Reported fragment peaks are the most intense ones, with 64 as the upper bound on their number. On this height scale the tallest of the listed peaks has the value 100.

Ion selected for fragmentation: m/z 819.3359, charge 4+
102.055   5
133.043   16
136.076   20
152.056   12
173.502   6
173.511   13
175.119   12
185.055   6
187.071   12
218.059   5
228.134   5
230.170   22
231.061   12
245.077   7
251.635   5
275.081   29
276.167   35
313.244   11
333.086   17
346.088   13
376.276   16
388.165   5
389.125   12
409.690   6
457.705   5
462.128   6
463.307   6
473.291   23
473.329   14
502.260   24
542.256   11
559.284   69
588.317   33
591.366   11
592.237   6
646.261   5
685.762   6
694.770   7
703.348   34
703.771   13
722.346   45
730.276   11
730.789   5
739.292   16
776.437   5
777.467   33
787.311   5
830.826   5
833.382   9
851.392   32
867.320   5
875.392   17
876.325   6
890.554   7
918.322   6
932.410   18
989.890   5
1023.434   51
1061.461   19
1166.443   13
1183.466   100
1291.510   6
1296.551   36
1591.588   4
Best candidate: DK[+229.1629]DDDGGEDDDANC[+57.0215]NLIC[+57.0215]GDEYGPETR
Assignment confidence: 0.75
Could also be: K[+229.1629]DDDDGGEDDDANC[+57.0215]NLIC[+57.0215]GDEYGPETR, probability 0.25
Measured neutral mass: 3273.314 Da
Matched peaks, assuming the first: 1183.47 y10; 559.28 y5; 1023.43 y9; 722.35 y6; 1296.55 y11; 276.17 y2; 703.35 b4; 588.32 b3; 851.39 y7; 275.08 internal NC[+57.0215]; 502.26 y4; 473.29 b2; 230.17 tag ion; 136.08 imm. Y; 1061.46 b8; 932.41 b7; 875.39 b6; 333.09 internal C[+57.0215]GD; 133.04 imm. C(cam); 739.29 b12++; 346.09 internal DDD; 1166.44 y10-NH3; 703.77 b11++; 231.06 internal DD; 175.12 y1; 389.13 internal NC[+57.0215]N; 187.07 internal GE; 730.28 b12-H2O++; 542.26 y5-NH3; 833.38 y7-H2O; 245.08 internal ED; 694.77 b11-H2O++; 876.33 b14++; 1291.51 b10; 462.13 internal C[+57.0215]GDE; 592.24 y10++; 409.69 b5++; 102.06 imm. E; 989.89 b16++; 388.17 internal C[+57.0215]NL; 867.32 b14-H2O++; 457.71 b7-H2O++; 787.31 b13-H2O++; 218.06 internal C[+57.0215]G; 646.26 b10++; 228.13 internal NL; 251.64 y4++

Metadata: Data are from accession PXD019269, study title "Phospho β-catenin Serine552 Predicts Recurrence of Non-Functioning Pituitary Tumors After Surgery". The biological source of the sample is Homo sapiens. Sample conditions: material: pituitary tumour tissue; clinical group: non-functioning pituitary tumour; extract: TiO2 phosphopeptide enrichment; tmt channels: non-invasive/non-recurrent (126), invasive (127, 129), recurrent (130); fraction: bRPLC fraction 6. Protein cleavage by trypsin. Note that the data were acquired on LTQ Orbitrap with HCD fragmentation.